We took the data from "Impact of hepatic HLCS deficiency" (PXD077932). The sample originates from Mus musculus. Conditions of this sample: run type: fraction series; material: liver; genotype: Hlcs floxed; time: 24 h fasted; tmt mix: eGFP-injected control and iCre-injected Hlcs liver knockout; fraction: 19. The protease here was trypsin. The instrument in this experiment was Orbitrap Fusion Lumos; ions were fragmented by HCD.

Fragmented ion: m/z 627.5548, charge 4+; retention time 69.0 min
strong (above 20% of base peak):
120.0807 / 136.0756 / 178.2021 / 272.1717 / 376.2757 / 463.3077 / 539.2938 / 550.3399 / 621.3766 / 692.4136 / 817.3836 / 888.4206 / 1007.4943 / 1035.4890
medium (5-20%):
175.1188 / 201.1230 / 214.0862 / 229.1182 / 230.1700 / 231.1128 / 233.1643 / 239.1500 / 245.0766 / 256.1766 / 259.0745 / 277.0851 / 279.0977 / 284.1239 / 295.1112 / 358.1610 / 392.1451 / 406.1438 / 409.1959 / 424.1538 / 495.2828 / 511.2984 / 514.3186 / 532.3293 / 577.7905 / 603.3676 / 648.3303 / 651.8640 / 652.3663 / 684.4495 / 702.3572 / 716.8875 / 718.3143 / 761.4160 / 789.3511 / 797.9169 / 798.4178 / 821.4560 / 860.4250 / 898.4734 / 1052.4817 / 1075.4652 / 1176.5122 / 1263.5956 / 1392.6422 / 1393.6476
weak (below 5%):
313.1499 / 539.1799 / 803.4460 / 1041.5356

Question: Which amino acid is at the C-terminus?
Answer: Lysine, i.e. K.

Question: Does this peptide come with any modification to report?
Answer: Yes. Modification(s): oxidation on M14 and a TMT 6/10/11-plex tag on K20.

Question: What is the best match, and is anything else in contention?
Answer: VRGPEYDAFLDEFM[Oxidation]EAASSK[TMT6plex]
Estimated confidence: 99%

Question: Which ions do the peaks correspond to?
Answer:
817.3836,b7
120.0807,b2-17(2+)
550.3399,y3
621.3766,y4
888.4206,b8
376.2757,y1
463.3077,y2
1035.4890,b9
136.0756,Y immonium
692.4136,y5
1007.4943,a9
539.2938,b5
821.4560,y6
230.1700,tag ion
277.0851,int M[Oxidation]E
245.0766,int DE
392.1451,int DEF
229.1182,int LD
406.1438,int EFM[Oxidation]-18
295.1112,int FM[Oxidation]
239.1500,b2-17
424.1538,int EFM[Oxidation]
702.3572,b6
860.4250,a8
603.3676,y4-18
284.1239,int GPE
1263.5956,b11
279.0977,int YD
201.1230,int LD-28
511.2984,a5
1393.6476,b12 M+1
256.1766,b2
358.1610,int LDE
1392.6422,b12
409.1959,b7(2+)
259.0745,int M[Oxidation]E-18
532.3293,y3-18
803.4460,y6-18
539.1799,int DEFM[Oxidation]

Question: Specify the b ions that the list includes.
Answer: b2, b5, b6, b7, b8, b9, b11 and b12.

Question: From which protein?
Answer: NADP-dependent malic enzyme (Me1, P06801), residues 216 to 235.

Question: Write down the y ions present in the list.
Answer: y1, y2, y3, y4, y5 and y6.

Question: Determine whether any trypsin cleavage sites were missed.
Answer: 1 missed, following R2.